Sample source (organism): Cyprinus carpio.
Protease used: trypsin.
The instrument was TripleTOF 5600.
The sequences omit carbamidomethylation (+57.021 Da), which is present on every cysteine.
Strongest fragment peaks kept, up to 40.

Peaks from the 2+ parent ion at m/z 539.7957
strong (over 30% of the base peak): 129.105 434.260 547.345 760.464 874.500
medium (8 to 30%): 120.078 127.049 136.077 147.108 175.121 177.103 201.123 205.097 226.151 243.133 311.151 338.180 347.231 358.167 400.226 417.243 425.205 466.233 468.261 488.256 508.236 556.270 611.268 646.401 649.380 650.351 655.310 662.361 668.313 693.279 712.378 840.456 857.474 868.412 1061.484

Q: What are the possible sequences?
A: GFNNVISSLK
Certainty: 0.99

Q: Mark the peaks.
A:
ion	m/z
immonium F	120.078
a2+	177.103
internal IS	201.123
b2+	205.097
y3+	347.231
y4+	434.260
y5+	547.345
y6+	646.401
y7+	760.464
y8-NH3+	857.474
y8+	874.500

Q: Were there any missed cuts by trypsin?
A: No.

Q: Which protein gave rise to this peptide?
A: Beta/gamma crystallin 'Greek key' domain-containing protein (A0A8C1QV51), residues 30 to 39; number of other genes with the same peptide: 2.

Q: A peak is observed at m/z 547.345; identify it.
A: For m/z 547.345, the assignment is y5+: the last 5 residues (ISSLK), charge 1+.

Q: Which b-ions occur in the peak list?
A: b2.